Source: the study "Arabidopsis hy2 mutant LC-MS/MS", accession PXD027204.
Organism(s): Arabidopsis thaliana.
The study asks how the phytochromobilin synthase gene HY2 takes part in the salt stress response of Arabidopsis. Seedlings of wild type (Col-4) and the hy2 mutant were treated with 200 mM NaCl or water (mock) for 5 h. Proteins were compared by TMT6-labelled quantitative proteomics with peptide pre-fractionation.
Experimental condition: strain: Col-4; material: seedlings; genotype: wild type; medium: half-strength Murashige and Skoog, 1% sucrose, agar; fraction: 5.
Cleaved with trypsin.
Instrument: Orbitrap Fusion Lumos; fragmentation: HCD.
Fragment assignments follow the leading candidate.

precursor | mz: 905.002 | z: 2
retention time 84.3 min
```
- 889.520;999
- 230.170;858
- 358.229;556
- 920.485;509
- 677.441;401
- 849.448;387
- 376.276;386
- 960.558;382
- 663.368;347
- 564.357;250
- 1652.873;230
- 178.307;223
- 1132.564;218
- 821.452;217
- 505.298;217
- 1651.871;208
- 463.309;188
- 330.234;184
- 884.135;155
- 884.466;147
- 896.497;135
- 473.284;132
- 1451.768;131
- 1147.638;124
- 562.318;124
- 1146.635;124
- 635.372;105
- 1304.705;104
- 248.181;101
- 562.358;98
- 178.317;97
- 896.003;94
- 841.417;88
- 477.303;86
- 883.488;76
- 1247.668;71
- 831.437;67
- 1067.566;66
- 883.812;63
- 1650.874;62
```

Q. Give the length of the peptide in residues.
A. Peptide length = 12 residues.

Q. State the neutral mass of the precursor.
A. Subtract 1.00728 from the m/z and multiply the result by 2: 1807.989 Da.

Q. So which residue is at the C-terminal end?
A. Residue: lysine (K).

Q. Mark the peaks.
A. whole tag = 230.170 | a1 = 330.234 | b1 = 358.229 | y1 = 376.276 | y2 = 463.309 | a2 = 477.303 | b2 = 505.298 | b3 = 562.318 | y3 = 564.357 | a4 = 635.372 | b4 = 663.368 | y4 = 677.441 | a5 = 821.452 | b5-H2O = 831.437 | b5 = 849.448 | y6 = 889.520 | precursor-H2O 2+ = 896.003 | precursor-NH3 2+ = 896.497 | b6 = 920.485 | y7 = 960.558 | b8 = 1132.564 | y8 = 1146.635 | y8 iso1 = 1147.638 | y10 = 1304.705 | y11 = 1451.768

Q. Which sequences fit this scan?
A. [TMT6plex]-QFGTWAPDITSK[TMT6plex] (confidence 0.99)

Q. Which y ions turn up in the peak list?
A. y1, y2, y3, y4, y6, y7, y8, y10 and y11.